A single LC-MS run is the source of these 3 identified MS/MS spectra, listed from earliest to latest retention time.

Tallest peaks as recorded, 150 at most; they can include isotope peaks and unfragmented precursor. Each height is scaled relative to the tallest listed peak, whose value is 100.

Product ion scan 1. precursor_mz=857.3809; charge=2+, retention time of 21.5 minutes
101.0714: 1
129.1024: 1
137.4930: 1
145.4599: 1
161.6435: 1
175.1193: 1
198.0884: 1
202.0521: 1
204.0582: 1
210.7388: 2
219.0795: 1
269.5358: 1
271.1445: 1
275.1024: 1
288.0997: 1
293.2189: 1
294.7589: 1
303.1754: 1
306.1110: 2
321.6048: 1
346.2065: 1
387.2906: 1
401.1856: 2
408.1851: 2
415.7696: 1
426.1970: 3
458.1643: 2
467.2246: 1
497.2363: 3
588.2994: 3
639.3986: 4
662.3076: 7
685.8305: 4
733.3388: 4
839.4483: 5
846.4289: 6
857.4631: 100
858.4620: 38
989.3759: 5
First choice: AM(+15.99)SLNM(+15.99)GMLASNDQAK
Confidence: 85%
Not ruled out: AM(+15.99)SLNMGM(+15.99)LASNDQAK (5%)
Chemical formula: C67H116N20O26S3; Theoretical neutral mass: 1712.7532 Da; Precursor mass error: -3.5 ppm; Intensity explained: 12%; Backbone bonds with an ion: 6 of 15; From protein: Mitochondrial substrate carrier protein (CHLRE_16g672650v5, A0A2K3CVN0); Residues: 153-168
Identified fragments for the first candidate:
101.0714  imm Q
129.1024  y(1)-H2O
219.0795  b(2)
288.0997  b(3)-H2O
306.1110  b(3)
346.2065  y(3)
401.1856  b(4)-H2O
662.3076  y(6)
733.3388  y(7)
846.4289  y(8)

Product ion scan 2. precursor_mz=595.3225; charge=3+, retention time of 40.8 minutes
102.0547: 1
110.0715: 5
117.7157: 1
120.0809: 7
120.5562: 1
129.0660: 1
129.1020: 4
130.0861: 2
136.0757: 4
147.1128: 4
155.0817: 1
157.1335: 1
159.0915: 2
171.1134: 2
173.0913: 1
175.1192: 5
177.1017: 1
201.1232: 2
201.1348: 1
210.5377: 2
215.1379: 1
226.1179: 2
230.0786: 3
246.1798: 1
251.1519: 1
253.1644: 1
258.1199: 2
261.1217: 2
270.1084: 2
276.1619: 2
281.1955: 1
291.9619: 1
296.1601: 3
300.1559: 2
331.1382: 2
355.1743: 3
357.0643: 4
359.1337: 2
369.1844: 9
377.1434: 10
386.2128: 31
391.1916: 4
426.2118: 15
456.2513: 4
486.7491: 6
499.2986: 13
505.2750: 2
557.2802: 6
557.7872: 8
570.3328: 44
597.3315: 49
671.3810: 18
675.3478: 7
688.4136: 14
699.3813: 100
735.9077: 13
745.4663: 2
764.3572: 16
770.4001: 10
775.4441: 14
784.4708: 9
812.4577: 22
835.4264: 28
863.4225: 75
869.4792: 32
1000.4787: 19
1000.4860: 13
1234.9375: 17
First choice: IYRDDTVHLPAWAVK
Confidence: 90%
Not ruled out: -
Chemical formula: C83H126N22O22; Theoretical neutral mass: 1782.9417 Da; Precursor mass error: +2.2 ppm; Intensity explained: 31%; Backbone bonds with an ion: 6 of 14; From protein: Putative NADH:ubiquinone oxidoreductase 39 kDa subunit (CHLRE_10g434450v5, Q6V506); Residues: 288-302
Identified fragments:
110.0715  imm H
129.1020  y(1)-H2O
130.0861  y(1)-NH3
136.0757  imm Y
147.1128  y(1)
159.0915  imm W
246.1798  y(2)
355.1743  int PAW
426.2118  int PAWA
557.2802  b(9) 2+
557.7872  b(9) 2+ M+1
671.3810  y(6)
764.3572  b(6)
784.4708  y(7)
835.4264  a(7)
863.4225  b(7)
1000.4860  b(8)
Another precursor seems to contribute: GDFGIEALPGGR, charge 2, m/z 594.80; its peaks: y(1) 175.1192, b(4) 377.1434, y(4) 386.2128, y(5) 499.2986, y(6) 570.3328, y(7) 699.3813, y(8) 812.4577, y(9) 869.4792

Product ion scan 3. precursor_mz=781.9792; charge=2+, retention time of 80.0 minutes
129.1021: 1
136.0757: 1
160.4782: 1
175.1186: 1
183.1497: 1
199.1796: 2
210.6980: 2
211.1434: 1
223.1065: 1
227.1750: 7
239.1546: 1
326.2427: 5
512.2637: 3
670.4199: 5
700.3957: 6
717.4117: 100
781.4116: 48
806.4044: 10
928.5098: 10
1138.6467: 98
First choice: LLVVPLEESPVVLR
Confidence: 90%
Not ruled out: -
Chemical formula: C73H127N17O20; Theoretical neutral mass: 1561.9443 Da; Precursor mass error: -0.3 ppm; Intensity explained: 43%; Backbone bonds with an ion: 6 of 13; From protein: Uncharacterized protein (CHLRE_02g083850v5, A0A2K3E0R6); Residues: 139-152
Identified fragments:
175.1186  y(1)
183.1497  int PL-CO
199.1796  a(2)
211.1434  int PL
227.1750  b(2)
326.2427  b(3)
670.4199  y(6)
928.5098  y(8)
1138.6467  y(10)

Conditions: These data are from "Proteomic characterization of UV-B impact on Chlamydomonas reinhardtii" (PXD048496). The biological material was derived from Chlamydomonas reinhardtii. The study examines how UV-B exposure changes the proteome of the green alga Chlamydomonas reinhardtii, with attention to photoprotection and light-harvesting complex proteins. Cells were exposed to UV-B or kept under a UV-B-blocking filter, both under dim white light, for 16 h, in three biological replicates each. The sample: material: cells, membrane-enriched pellet; treatment: UV-B; time: 16 h; medium: High Salt Medium. The enzyme used for digestion was trypsin. These spectra were measured on Q Exactive HF.